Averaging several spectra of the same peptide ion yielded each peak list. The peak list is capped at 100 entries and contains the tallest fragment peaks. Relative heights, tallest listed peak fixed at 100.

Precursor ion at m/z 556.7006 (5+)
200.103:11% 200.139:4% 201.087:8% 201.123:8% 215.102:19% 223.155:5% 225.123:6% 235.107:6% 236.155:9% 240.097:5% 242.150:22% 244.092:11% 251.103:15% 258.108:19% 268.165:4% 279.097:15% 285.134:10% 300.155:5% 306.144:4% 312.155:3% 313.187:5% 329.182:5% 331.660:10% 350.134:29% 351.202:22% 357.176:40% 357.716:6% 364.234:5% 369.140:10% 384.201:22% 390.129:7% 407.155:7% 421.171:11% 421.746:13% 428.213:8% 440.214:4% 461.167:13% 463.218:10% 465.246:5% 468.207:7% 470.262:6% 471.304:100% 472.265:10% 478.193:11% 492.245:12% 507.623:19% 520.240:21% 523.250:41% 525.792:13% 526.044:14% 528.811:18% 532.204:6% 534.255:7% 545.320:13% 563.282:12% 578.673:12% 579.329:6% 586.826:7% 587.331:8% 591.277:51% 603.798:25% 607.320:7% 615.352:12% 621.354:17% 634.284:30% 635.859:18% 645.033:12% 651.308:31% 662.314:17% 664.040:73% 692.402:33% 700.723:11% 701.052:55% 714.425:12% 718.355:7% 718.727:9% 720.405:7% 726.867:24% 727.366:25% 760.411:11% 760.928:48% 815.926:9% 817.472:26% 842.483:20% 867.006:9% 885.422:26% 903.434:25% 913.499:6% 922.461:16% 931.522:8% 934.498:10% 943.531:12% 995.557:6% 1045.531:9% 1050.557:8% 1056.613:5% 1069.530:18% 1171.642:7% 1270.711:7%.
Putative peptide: LQDYAAQGAEVLHLVDLTGAKDPAKR
Estimated probability: 99%
Lower-ranked matches: nothing close
PTMs: none
Chemical formula: C122H199N35O39
Cleavages seen: 19 of 25
Protein: 1-(5-phosphoribosyl)-5-[(5-phosphoribosylamino)methylideneamino] imidazole-4-carboxamide isomerase (hisA, P10371)
Position in protein: 35-60
Organism: Escherichia coli
Fragment annotation: 471.304 y4 | 236.155 y4 2+ | 714.425 y6 | 357.716 y6 2+ | 842.483 y8 | 421.746 y8 2+ | 943.531 y9 | 472.265 y9 2+ | 1056.613 y10 | 528.811 y10 2+ | 1171.642 y11 | 1270.711 y12 | 635.859 y12 2+ | 692.402 y13 2+ | 760.928 y14 2+ | 507.623 y14 3+ | 817.472 y15 2+ | 545.320 y15 3+ | 867.006 y16 2+ | 931.522 y17 2+ | 621.354 y17 3+ | 645.033 y18 3+ | 995.557 y19 2+ | 664.040 y19 3+ | 242.150 b2 | 357.176 b3 | 520.240 b4 | 591.277 b5 | 662.314 b6 | 225.123 b2-NH3 | 329.182 a3 | 492.245 a4 | 563.282 a5 | 200.103 internal AQ | 200.139 internal AK | 201.087 internal AE | 215.102 internal VD | 235.107 internal YA | 240.097 internal GAE-H2O | 244.092 internal QD | 251.103 internal DY-CO | 258.108 internal GAE | 279.097 internal DY | 300.155 internal AEV | 306.144 internal YAA | 350.134 internal DYA | 364.234 internal LHL | 407.155 internal QDY | 421.171 internal DYAA | 465.246 internal HLVD | 478.193 internal QDYA

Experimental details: Biological source: Escherichia coli. Peptide fragmentation: HCD.